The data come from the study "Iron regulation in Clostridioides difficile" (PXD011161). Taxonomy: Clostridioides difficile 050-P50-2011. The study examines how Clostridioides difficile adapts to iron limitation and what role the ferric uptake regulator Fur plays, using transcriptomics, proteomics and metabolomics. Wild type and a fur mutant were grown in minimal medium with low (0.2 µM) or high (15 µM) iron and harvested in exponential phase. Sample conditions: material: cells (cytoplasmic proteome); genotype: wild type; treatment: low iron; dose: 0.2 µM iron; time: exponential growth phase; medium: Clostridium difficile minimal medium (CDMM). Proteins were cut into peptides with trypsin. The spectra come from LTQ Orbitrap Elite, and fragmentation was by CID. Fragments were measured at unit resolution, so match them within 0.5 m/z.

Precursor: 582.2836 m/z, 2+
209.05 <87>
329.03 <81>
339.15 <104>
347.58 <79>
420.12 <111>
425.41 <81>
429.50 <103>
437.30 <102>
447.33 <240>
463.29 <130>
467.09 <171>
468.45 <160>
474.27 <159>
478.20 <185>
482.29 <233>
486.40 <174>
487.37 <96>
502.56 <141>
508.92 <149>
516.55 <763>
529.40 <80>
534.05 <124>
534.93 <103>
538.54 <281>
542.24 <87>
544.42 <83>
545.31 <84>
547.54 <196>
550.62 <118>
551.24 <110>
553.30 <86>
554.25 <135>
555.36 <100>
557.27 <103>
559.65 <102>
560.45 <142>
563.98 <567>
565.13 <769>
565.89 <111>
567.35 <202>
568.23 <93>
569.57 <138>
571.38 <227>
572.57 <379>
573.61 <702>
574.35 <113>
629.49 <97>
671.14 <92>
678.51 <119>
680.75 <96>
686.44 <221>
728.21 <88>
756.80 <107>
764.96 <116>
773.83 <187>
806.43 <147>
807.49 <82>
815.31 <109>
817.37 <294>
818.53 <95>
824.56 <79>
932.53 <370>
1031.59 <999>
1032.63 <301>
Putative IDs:
1. KVEEVTMDVN - 0.98
Mods: none; Molecular formula: C48H82N12O19S; Precursor mass error: -1.2 ppm; Bond coverage: 4 of 9; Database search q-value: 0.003; Stretches of unproven order: K1-E4, V5-T6, M7-D8
Peaks accounted for: 478.20 [y4] | 486.40 [b4] | 516.55 [b9^2] | 567.35 [b5-H2O] | 568.23 [b5-H2O M+1] | 573.61 [precursor-H2O^2] | 678.51 [y6] | 686.44 [b6] | 932.53 [b8] | 1031.59 [b9] | 1032.63 [b9 M+1]